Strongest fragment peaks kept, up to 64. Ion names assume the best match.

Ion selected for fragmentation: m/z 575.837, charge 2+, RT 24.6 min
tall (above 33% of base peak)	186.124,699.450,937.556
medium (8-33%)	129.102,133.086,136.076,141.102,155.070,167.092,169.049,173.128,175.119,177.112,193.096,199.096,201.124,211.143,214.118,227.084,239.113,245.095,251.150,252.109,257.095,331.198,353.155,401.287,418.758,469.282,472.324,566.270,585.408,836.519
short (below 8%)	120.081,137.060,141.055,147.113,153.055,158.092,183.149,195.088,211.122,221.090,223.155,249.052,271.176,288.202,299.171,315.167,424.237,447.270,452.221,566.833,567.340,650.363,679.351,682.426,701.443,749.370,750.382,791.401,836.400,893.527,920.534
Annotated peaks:
ion	m/z
y1 +R	175.119
y2 +L	288.202
y3 +L	401.287
y4 +A	472.324
y5 +I	585.408
y6 +N	699.450
y7(2+) +H	418.758
y8 +T	937.556
y8(2+)	469.282
b2 +(+57.02)-GV	214.118
b3 +T	315.167
b4 +H	452.221
b5 +N	566.270
b6 +I	679.351
b7 +A	750.382
y1-17	158.092
y2-17	271.176
y6-17	682.426
y8-17	920.534
a2	186.124
p-18(2+)	566.833
internal VT-28	173.128
internal VT	201.124
internal TH	239.113
internal HN	252.109
internal NIA	299.171
internal THN	353.155
p-18(2+) 13C	567.340
Candidates:
#1 (+57.02)-GVTHNIALLR | 0.75

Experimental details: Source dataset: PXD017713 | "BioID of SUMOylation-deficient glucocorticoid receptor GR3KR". organism=Homo sapiens. The sample: strain: Flp-In 293 T-REx; material: cells; genotype: BirA*-GR3KR SUMOylation-deficient glucocorticoid receptor (K277,293,703R), tetracycline-inducible; treatment: vehicle (ethanol); time: 6 h; extract: Strep-Tactin biotin pull-down. Proteolysis: trypsin. Acquisition details: instrument LTQ Orbitrap Elite, fragmentation HCD.